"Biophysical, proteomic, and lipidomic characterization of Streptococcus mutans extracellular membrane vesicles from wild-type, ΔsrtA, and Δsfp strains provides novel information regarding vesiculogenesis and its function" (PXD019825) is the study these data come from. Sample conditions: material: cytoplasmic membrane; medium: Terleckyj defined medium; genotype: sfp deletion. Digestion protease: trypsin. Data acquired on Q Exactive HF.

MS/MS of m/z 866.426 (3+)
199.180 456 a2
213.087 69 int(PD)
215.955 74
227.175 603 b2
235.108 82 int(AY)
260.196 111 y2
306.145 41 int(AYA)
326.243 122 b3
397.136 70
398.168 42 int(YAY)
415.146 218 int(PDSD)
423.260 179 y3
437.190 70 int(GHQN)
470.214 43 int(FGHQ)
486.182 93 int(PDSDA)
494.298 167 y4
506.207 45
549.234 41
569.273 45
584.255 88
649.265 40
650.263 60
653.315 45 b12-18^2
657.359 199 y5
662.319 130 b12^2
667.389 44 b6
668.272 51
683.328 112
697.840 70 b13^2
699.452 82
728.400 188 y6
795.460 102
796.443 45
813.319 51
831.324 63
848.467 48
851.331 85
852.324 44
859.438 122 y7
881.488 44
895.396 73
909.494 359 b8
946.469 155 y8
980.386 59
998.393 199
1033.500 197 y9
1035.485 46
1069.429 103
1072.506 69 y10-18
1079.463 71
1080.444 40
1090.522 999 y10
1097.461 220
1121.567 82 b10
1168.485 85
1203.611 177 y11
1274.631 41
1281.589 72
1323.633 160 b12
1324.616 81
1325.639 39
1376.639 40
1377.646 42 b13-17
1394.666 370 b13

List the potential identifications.
ILVFGHQNPDSDAIGSSMAYAYLK (prob. 99%)

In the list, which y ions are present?
y2, y3, y4, y5, y6, y7, y8, y9, y10 and y11.

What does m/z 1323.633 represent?
What appears at m/z 1323.633 is b12, namely the first 12 residues (ILVFGHQNPDSD), charge 1+.

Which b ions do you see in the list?
b2, b3, b6, b8, b10, b12 and b13.